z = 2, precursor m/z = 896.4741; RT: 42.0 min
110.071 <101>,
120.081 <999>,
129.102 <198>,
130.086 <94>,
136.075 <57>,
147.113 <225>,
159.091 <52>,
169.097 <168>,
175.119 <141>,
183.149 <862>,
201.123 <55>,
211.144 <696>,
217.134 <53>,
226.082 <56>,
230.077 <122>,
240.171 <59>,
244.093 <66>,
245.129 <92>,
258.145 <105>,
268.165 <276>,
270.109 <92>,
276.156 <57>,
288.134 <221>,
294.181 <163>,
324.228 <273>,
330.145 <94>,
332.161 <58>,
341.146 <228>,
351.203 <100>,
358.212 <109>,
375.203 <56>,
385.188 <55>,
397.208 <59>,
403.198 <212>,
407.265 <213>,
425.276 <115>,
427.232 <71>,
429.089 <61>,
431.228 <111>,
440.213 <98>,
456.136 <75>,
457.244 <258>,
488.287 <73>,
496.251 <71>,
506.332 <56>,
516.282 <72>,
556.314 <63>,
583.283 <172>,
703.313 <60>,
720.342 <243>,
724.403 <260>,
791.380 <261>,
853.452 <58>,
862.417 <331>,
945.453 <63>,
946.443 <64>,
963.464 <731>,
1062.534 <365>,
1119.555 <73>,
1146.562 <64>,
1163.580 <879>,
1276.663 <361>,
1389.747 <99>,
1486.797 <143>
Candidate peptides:
* ASFPIITVTAAHSGTYR (99%)
Modifications: none; Molecular formula: C81H126N22O24; Monoisotopic mass: 1790.9315 Da; Backbone bonds with an ion: 12 of 16; Protein: Platelet glycoprotein VI (GP6, Q9HCN6); Residues: 163-179; Taxon: Homo sapiens; Observed mass: 1790.934 Da
Fragment matches: 110.071 [immonium H] | 120.081 [immonium F] | 136.075 [immonium Y] | 175.119 [y1] | 183.149 [int PI-CO] | 201.123 [int TV] | 211.144 [int PI] | 217.134 [int FP-CO] | 245.129 [int FP] | 288.134 [b3-H2O] | 324.228 [int PII] | 332.161 [int SFP] | 358.212 [int FPI] | 375.203 [a4] | 385.188 [b4-H2O] | 403.198 [b4] | 425.276 [int PIIT] | 488.287 [a5] | 496.251 [y4] | 516.282 [b5] | 583.283 [y5] | 703.313 [y6-NH3] | 720.342 [y6] | 791.380 [y7] | 862.417 [y8] | 945.453 [y9-H2O] | 946.443 [y9-NH3] | 963.464 [y9] | 1062.534 [y10] | 1146.562 [y11-NH3] | 1163.580 [y11] | 1276.663 [y12] | 1389.747 [y13] | 1486.797 [y14]

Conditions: Taxon: Homo sapiens. Experimental condition: clinical group: histologically normal; time: adult; material: platelets; extract: SDS-PAGE gel protein fractionation; method: gel fractionation, LTQ Orbitrap Velos; fraction: 28. Proteolysis was carried out with trypsin. MS/MS fragmentation: HCD.